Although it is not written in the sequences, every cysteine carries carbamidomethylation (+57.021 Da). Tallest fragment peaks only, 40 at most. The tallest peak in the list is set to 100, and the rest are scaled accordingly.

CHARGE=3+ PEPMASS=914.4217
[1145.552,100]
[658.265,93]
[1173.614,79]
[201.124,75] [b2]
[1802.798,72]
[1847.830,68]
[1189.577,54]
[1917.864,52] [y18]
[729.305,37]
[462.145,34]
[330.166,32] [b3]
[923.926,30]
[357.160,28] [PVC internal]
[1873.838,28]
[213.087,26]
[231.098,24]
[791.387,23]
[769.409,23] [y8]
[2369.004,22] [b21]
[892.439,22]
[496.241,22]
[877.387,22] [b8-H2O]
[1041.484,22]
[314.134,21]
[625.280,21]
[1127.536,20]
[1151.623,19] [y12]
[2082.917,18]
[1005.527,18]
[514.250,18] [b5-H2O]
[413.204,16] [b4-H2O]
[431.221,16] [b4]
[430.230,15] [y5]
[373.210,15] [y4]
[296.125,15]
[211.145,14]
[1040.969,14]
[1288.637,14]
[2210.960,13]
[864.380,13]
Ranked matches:
- SLETTEYAPVCWDPAITPLEGPLSG, carrying a potassium ion in place of a proton (+37.956 Da) at an undetermined site (40%)
- other (60%)

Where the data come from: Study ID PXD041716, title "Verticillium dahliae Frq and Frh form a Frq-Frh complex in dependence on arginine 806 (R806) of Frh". Sampled organism(s): Verticillium dahliae JR2. Protein cleavage by trypsin. Measurements were performed with Q Exactive HF as the instrument. These are deconvoluted peaks, so an ion of higher charge, the precursor included, can appear at its 1+ m/z.